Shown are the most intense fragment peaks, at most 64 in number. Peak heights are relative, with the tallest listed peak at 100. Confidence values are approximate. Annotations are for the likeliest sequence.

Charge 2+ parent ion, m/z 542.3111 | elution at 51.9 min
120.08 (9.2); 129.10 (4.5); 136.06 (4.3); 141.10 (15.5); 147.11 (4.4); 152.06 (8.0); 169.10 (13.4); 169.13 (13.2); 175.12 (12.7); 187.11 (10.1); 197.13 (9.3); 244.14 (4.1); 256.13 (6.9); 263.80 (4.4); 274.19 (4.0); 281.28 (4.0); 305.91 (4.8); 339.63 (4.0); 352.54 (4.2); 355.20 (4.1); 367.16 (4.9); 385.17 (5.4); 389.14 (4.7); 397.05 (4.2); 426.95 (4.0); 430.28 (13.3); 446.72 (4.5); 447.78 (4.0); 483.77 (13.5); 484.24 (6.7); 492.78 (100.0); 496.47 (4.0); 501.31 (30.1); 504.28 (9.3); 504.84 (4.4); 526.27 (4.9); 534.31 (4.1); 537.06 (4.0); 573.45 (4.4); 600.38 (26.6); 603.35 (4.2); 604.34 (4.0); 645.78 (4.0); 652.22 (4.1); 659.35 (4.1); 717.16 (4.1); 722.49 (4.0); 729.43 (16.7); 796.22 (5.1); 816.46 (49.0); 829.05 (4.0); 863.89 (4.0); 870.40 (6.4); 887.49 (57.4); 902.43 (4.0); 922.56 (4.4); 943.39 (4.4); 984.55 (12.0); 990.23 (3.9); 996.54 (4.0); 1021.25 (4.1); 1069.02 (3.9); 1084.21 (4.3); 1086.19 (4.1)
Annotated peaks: 175.12 = y1, 274.19 = y2, 430.28 = y4, 501.31 = y5, 600.38 = y6, 729.43 = y7, 816.46 = y8, 887.49 = y9, 984.55 = y10, 492.78 = y10(2+), 197.13 = b2, 355.20 = b4, 484.24 = b5, 483.77 = y10-H2O(2+), 169.13 = a2, 141.10 = internal PA-CO, 169.10 = internal PA, 256.13 = internal PAS, 385.17 = internal PASE
Peptide: VPASEVAGVVR (prob. 0.99)
PTMs: none; Theoretical neutral mass: 1082.6084 Da; Precursor error: -0.7 ppm; Matched intensity: 66%; Backbone bonds with an ion: 9 of 10; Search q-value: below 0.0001; Species: Chlamydomonas reinhardtii; Order not fixed by the main ion series: G8-V9

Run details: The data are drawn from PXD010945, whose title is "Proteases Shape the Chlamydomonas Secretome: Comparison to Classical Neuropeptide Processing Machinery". The specimen is from Chlamydomonas reinhardtii. Recorded for this sample: material: soluble secretome of mating gametes; extract: SDS-PAGE gel slice, tryptic digest. The sample was digested using trypsin. Spectrometer: Orbitrap Fusion.